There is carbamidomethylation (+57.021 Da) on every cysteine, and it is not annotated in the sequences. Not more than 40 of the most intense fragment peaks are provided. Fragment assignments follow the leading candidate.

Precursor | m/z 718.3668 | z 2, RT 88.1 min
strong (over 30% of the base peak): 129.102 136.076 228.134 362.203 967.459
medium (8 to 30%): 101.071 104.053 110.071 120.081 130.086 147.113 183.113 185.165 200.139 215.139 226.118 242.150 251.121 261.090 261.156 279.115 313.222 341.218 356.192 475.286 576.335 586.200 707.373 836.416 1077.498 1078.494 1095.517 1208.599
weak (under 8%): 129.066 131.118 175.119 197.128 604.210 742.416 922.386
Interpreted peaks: 147.113 -> y1 | 261.156 -> y2 | 362.203 -> y3 | 475.286 -> y4 | 576.335 -> y5 | 707.373 -> y6 | 836.416 -> y7 | 967.459 -> y8 | 1095.517 -> y9 | 1208.599 -> y10 | 129.066 -> b2 | 228.134 -> b3 | 341.218 -> b4 | 129.102 -> y1-H2O | 130.086 -> y1-NH3 | 1077.498 -> y9-H2O | 1078.494 -> y9-NH3 | 101.071 -> a2 | 200.139 -> a3 | 313.222 -> a4 | 197.128 -> internal-TL-H2O | 215.139 -> internal-TL | 242.150 -> internal-IQ | 261.090 -> internal-ME | 104.053 -> imm M
First choice: AGVIQMEMTLTNK (99%)
Mods: none | Molecular formula: C60H106N16O20S2 | Calculated monoisotopic mass: 1434.7211 Da | Precursor error: -1.4 ppm | Explained intensity: 75% | Bonds covered: 11 of 12 | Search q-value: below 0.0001 | Protein match: AP complex subunit beta (ap1b1, A0A8C4IGX0) | Position in protein: 798-810 | Protein's organism: Dicentrarchus labrax | Precursor neutral mass: 1434.719 Da | Order not fixed by the main ion series: A1-G2

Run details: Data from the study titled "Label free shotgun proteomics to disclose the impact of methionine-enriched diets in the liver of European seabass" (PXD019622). The sample under study is from Dicentrarchus labrax. The sample: material: liver; time: 85 days of feeding. Proteins were cut into peptides with trypsin. Instrument used: Q Exactive.